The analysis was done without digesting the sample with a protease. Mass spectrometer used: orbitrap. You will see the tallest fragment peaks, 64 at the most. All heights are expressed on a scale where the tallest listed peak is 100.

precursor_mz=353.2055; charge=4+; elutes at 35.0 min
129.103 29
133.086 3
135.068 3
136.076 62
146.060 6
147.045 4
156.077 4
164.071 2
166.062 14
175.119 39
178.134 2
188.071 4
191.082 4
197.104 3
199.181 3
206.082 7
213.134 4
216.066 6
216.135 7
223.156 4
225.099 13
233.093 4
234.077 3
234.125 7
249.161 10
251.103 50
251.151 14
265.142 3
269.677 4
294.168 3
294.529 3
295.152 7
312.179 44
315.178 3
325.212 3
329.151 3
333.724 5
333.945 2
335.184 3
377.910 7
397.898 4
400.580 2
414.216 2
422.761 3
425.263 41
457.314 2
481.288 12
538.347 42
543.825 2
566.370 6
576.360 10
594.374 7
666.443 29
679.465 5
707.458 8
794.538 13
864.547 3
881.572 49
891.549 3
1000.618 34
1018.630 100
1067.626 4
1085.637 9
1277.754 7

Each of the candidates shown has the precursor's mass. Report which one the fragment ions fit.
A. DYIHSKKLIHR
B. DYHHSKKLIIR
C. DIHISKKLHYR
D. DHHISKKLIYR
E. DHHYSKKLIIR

The answer is A.

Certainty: 99%
Fragment matches:
mz,ion
1018.630,y8
136.076,Imm-Y
251.103,a2
881.572,y7
312.179,y2
538.347,y4
425.263,y3
175.119,y1
1000.618,y8-H2O
666.443,y5
251.151,int IH
225.099,int HS
794.538,y6
481.288,int HSKK
1277.754,y10-NH3
295.152,y2-NH3
216.135,int SK
377.910,y9³⁺
333.724,y5²⁺
269.677,y4²⁺
213.134,y3²⁺
223.156,int IH-CO
294.168,y2-H2O
197.104,int HS-CO
325.212,y5-NH3²⁺
864.547,y7-NH3
294.529,y7³⁺
414.216,int YIH
457.314,int SKKL